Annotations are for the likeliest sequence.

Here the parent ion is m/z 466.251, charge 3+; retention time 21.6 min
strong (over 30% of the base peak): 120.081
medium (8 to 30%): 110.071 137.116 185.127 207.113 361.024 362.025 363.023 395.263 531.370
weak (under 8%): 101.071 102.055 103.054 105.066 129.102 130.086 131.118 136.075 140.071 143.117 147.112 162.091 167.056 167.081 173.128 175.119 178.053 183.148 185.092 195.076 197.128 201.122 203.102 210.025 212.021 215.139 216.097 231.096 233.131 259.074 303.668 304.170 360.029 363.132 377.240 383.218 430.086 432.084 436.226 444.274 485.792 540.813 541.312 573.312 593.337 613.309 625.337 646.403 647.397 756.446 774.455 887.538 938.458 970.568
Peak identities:
immonium Q	101.071
immonium F	120.081
y1	185.127
a2	207.113
internal SQ	216.097
internal SQM[Oxidation]	363.132
y3	395.263
y7^2+	444.274
y4	531.370
y9-17^2+	573.312
y10-64^2+	593.337
y10^2+	625.337
y5	646.403
y6-18	756.446
y6	774.455
y7	887.538
Putative IDs:
1) FSQM[Oxidation]LQDK[Label:13C(6)15N(2)]PLR[Label:13C(6)15N(4)] | 99%
Calculated mass: 1395.7299 Da
Neutral mass: 1395.731 Da

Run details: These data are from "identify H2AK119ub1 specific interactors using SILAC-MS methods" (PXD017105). The sample comes from Homo sapiens. Sample details: strain: HEK293T; material: nuclear extract pull-down; extract: mononucleosome pull-down, in-gel digest; bait: H2AK119ub1 mononucleosome and unmodified H2A mononucleosome mixed. Cleaved with trypsin. Mass spectrometer: Q Exactive. Fragmentation method: HCD.